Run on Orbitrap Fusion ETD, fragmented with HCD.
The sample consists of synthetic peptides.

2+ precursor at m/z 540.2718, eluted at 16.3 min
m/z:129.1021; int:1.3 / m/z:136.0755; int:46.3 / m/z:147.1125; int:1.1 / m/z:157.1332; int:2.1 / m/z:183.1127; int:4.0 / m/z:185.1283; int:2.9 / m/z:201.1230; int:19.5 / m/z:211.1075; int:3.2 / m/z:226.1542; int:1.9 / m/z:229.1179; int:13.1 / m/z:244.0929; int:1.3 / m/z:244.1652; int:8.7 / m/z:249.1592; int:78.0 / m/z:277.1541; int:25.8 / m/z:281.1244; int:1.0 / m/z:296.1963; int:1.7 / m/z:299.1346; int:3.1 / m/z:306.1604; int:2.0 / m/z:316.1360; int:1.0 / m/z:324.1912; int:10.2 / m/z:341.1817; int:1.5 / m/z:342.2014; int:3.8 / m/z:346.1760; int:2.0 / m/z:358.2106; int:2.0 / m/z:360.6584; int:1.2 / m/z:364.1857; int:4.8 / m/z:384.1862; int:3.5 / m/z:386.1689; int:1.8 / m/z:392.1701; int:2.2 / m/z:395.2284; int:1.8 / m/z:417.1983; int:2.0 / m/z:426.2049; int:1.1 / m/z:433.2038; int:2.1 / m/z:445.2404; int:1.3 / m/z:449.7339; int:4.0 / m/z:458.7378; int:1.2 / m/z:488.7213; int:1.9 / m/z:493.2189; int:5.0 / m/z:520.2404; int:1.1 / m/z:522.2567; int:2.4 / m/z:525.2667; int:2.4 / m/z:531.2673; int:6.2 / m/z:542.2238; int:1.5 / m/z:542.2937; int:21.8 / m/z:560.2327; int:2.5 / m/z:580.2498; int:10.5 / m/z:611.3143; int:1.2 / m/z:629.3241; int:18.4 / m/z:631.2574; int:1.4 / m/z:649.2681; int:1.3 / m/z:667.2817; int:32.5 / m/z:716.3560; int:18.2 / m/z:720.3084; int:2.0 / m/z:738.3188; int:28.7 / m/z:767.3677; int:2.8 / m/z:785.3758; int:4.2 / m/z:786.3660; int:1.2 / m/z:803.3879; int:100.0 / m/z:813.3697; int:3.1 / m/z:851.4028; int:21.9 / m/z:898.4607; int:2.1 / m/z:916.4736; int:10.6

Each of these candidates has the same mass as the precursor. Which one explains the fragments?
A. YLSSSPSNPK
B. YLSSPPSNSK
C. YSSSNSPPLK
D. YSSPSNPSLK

YLSSSPSNPK, candidate A.

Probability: 99%
Peak labels:
mz,ion
129.1021,y1-H2O+
136.0755,Imm-Y
147.1125,y1+
183.1127,int. LS-H2O
201.1230,int. LS
226.1542,y2-H2O+
244.1652,y2+
249.1592,a2+
277.1541,b2+
281.1244,int. PSN-H2O
299.1346,int. PSN
306.1604,y6-H2O++
341.1817,y3-NH3+
346.1760,b3-H2O+
358.2106,y3+
364.1857,b3+
386.1689,int. SPSN
433.2038,b4-H2O+
445.2404,y4+
449.7339,y9-H2O++
458.7378,y9++
520.2404,b5-H2O+
525.2667,y5-NH3+
531.2673,precursor-H2O++
542.2937,y5+
611.3143,y6-H2O+
629.3241,y6+
716.3560,y7+
785.3758,y8-H2O+
786.3660,y8-NH3+
803.3879,y8+
898.4607,y9-H2O+
916.4736,y9+